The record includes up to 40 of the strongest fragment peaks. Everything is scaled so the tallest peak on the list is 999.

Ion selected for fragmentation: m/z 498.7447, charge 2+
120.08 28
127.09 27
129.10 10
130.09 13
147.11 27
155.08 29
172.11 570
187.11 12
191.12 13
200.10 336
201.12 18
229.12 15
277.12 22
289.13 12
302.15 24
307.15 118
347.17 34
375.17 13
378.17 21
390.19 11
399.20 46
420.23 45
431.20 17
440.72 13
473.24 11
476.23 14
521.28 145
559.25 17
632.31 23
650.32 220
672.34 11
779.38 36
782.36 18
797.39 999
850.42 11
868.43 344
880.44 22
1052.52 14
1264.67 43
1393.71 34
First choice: (+57.02)-AAFETLC(+57.02)K
How sure: likely, 75%
Neutral mass: 995.475 Da
What each peak is: {"y1": 147.11, "y2": 307.15, "y3": 420.23, "y4": 521.28, "y5": 650.32, "y6": 797.39, "y6(2+)": 399.20, "y7": 868.43, "b2": 200.10, "b3": 347.17, "y1-H2O": 129.10, "y1-NH3": 130.09, "y2-H2O": 289.13, "y5-H2O": 632.31, "y6-H2O": 779.38, "y6-H2O(2+)": 390.19, "y7-H2O": 850.42, "b5-H2O": 559.25, "b6-H2O": 672.34, "a2": 172.11, "FE internal": 277.12, "TLC(+57.02) internal": 375.17, "FET internal": 378.17, "immonium F": 120.08}

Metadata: This one is from Diplonema papillatum. Conditions of this sample: strain: ATCC 50162; material: cells; medium: ocean salt medium with 1% horse serum and 0.04% yeast extract; time: late exponential phase. For digestion, trypsin was used. Mass spectrometer: LTQ Orbitrap Elite. Where isotope peaks gave a fragment's charge, it was converted to its singly charged m/z.